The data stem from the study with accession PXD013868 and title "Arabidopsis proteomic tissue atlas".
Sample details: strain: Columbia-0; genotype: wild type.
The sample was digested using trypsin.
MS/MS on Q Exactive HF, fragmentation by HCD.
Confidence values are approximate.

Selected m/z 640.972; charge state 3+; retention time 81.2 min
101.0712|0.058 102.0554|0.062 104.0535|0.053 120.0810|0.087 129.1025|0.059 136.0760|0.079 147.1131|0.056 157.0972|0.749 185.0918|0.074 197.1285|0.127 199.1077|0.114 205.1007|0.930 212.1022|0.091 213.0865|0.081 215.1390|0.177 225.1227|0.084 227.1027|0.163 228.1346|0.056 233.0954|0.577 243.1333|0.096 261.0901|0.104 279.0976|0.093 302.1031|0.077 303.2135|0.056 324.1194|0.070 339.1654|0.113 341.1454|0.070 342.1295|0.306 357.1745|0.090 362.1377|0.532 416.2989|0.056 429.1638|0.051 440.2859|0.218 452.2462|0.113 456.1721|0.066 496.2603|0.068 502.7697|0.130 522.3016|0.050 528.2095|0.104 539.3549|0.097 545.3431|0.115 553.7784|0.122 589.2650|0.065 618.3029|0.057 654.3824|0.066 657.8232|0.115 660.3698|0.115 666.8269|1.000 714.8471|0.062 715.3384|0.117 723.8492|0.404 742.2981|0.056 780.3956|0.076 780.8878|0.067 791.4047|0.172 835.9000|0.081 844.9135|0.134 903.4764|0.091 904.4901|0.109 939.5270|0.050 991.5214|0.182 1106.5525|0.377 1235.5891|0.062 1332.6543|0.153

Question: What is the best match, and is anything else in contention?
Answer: TMEINPEN[Deamidated]SIMDELRK, probability 99%

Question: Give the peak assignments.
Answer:
666.8269: y11^2
205.1007: a2
233.0954: b2
362.1377: b3
723.8492: y12^2
1106.5525: y9
342.1295: int PEN[Deamidated]
991.5214: y8
215.1390: int EI-28
791.4047: y6
227.1027: int PE
1332.6543: y11
844.9135: y14^2
553.7784: y9^2
715.3384: y12-17^2
657.8232: y11-18^2
545.3431: y4
660.3698: y5
199.1077: int PE-28
339.1654: int EIN-18
904.4901: y7
261.0901: int ME
243.1333: int EI
212.1022: int NP
357.1745: int EIN
225.1227: int EI-18
835.9000: y14-18^2
780.3956: y13^2
324.1194: int PEN[Deamidated]-18
341.1454: int NPE
496.2603: y8^2
456.1721: int NPEN[Deamidated]
589.2650: b5
1235.5891: y10
714.8471: y12-18^2
102.0554: E immonium
129.1025: y1-18
618.3029: y10^2
303.2135: y2
228.1346: int IN
147.1131: y1
416.2989: y3
104.0535: M immonium
429.1638: int PEN[Deamidated]S

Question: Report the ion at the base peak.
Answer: Peak at m/z 666.8269, assigned y11^2: the last 11 residues (PENSIMDELRK), charge 2+.